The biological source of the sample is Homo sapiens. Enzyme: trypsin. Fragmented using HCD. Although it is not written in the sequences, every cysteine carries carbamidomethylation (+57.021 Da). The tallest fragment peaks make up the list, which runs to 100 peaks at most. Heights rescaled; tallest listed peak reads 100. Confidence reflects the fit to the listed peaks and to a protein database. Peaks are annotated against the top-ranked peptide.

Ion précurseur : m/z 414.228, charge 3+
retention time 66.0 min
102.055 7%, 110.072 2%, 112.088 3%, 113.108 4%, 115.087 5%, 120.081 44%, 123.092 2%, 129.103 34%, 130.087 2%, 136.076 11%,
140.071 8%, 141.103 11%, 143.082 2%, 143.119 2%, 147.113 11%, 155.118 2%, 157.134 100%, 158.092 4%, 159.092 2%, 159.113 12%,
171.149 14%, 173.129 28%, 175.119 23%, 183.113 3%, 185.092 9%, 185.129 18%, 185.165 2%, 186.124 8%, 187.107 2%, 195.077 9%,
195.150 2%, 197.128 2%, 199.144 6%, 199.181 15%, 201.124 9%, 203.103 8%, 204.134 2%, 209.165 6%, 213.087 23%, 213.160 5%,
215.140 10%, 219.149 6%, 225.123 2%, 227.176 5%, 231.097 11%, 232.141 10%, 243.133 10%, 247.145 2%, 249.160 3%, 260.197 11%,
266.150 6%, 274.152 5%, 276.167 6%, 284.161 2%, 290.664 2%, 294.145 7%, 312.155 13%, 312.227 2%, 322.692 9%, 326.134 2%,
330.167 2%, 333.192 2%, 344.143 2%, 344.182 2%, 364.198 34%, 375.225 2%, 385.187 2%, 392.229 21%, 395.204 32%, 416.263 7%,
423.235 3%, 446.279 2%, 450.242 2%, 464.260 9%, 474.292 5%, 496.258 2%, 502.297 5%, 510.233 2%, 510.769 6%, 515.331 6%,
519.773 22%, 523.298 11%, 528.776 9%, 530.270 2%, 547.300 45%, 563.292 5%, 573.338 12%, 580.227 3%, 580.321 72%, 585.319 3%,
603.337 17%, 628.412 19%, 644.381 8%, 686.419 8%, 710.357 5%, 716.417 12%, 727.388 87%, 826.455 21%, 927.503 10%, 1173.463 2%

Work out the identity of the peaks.
175.119 y1
232.141 y2
395.204 y3
523.298 y4
580.321 y5
290.664 y5^2
727.388 y6
364.198 y6^2
826.455 y7
927.503 y8
464.260 y8^2
528.776 y9^2
585.319 y10^2
185.129 b2
158.092 y1-NH3
563.292 y5-NH3
710.357 y6-NH3
519.773 y9-H2O^2
157.134 a2
173.129 int. TV-CO
183.113 int. TV-H2O
186.124 int. GK
201.124 int. TV
203.103 int. ET-CO
213.087 int. ET-H2O
215.140 int. LE-CO
219.149 int. VF-CO
225.123 int. LE-H2O
231.097 int. ET
243.133 int. LE
247.145 int. VF
312.155 int. ETV-H2O
330.167 int. ETV
333.192 int. FGK
344.182 int. LET
496.258 int. FGKY
102.055 imm. E
112.088 imm. R-NH3
120.081 imm. F
136.076 imm. Y

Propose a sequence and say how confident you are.
ALETVFGKYGR 99%

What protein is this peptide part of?
RNA binding motif protein, X-linked-like-1 (RBMXL1, Q96E39), residues 23 to 33.

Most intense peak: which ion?
For m/z 157.134, the assignment is a2: the first 2 residues (AL), charge 1+, minus CO.

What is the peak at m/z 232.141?
Peak m/z 232.141 -> y2: the last 2 residues (GR), charge 1+.